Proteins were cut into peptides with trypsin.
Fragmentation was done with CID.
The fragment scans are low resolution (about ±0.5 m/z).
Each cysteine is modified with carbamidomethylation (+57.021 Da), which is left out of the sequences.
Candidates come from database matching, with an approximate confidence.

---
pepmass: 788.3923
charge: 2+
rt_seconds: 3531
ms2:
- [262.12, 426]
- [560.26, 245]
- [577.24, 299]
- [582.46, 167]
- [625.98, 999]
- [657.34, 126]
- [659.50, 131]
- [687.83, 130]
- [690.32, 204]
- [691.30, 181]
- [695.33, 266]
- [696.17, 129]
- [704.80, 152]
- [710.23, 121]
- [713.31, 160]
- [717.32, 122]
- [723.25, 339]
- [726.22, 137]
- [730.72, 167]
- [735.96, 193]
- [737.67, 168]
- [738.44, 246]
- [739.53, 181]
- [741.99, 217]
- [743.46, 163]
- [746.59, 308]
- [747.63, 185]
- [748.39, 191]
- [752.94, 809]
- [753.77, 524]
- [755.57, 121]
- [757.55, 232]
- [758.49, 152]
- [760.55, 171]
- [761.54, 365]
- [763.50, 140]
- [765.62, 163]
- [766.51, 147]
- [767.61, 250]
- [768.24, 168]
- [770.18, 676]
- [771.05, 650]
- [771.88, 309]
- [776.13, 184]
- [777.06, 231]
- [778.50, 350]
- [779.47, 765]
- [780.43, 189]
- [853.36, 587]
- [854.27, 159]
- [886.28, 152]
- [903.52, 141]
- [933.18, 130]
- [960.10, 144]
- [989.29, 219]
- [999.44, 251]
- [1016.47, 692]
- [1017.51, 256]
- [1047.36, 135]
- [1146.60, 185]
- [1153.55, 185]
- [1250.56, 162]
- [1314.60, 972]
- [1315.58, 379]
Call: [-17.0265]-QTIPHYYLTVDSR
Est. probability: 99%
Molecular formula: C72H106N18O22
Calculated mass: 1574.7729 Da
Mass error: -1.8 ppm
Explained intensity: 41%
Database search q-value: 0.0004
Neutral mass: 1574.770 Da
Order not shown by the fragments: Q1-I3, T9-D11, S12-R13
Ions assigned: 262.12 y2 | 577.24 y5 | 690.32 y6 | 853.36 y7 | 1016.47 y8 | 1153.55 y9 | 1250.56 y10 | 625.98 y10++ | 560.26 b5 | 723.25 b6 | 886.28 b7 | 999.44 b8 | 1314.60 b11 | 695.33 a6 | 779.47 parent-H2O++ | 854.27 y7 13C | 1017.51 y8 13C | 1315.58 b11 13C